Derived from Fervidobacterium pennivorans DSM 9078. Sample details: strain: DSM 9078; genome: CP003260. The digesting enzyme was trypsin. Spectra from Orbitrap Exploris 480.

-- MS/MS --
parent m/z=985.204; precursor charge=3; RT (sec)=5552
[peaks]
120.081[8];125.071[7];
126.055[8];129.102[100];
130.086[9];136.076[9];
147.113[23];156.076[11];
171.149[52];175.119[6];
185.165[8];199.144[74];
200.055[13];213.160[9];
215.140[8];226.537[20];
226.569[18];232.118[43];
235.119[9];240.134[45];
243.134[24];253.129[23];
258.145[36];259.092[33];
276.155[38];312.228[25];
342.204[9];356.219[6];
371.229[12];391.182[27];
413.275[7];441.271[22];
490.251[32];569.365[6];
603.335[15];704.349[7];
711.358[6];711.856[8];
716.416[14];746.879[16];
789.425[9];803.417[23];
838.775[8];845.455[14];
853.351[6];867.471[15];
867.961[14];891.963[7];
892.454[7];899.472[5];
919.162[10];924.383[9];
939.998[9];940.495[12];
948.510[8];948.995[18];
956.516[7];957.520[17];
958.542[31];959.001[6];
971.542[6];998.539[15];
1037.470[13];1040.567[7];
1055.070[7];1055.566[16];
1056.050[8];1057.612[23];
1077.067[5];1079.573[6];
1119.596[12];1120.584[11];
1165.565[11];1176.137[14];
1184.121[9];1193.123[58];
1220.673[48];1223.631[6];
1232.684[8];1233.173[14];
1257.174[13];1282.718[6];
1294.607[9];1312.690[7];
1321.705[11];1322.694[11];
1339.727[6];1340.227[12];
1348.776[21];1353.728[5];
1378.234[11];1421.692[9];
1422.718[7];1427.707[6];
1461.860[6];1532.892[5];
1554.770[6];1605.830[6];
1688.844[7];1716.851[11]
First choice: VVIEKPMKDHEDALKYVLELIVDEK
P(correct): 99%
Not ruled out: nothing close
Mods: none; Molecular formula: C134H221N31O41S; Source protein: Acetate kinase (ackA, H9UAT5); Protein positions: 50-74; Taxon: Fervidobacterium pennivorans
Fragment assignments: y1-H2O = 129.102; b2 = 199.144; y20²⁺ = 1193.123; a2 = 171.149; y10 = 1220.673; y2 = 276.155; y2-H2O = 258.145; y4 = 490.251; y8 = 958.542; y3 = 391.182; b3 = 312.228; IE internal = 243.134; y1 = 147.113; b14²⁺ = 803.417; y9 = 1057.612; b4 = 441.271; y11 = 1348.776; b16²⁺ = 948.995; y16²⁺ = 957.520; b18²⁺ iso1 = 1055.566; b13²⁺ = 746.879; y5 = 603.335; b17²⁺ = 998.539; b15²⁺ = 867.471; b20²⁺ = 1176.137; y6 = 716.416; y7 = 845.455; y21²⁺ = 1257.174; IEK internal = 371.229; b19²⁺ = 1119.596; b23²⁺ iso1 = 1340.227; b16-NH3²⁺ = 940.495; y23²⁺ = 1378.234; y22²⁺ = 1321.705; y23³⁺ = 919.162; b16-H2O²⁺ = 939.998; y1-NH3 = 130.086; Imm-Y = 136.076; y20-H2O²⁺ = 1184.121; VI internal = 213.160; b12 = 1421.692; VIE internal = 342.204; VI-CO internal = 185.165; b12²⁺ iso1 = 711.856; IE-CO internal = 215.140; y16-H2O²⁺ = 948.510; b21²⁺ = 1232.684; b18²⁺ = 1055.070; a4 = 413.275; y22-H2O²⁺ = 1312.690; b12²⁺ = 711.358; b5 = 569.365; LEL internal = 356.219; b14 = 1605.830; y12 = 1461.860; b23²⁺ = 1339.727; y13 = 1532.892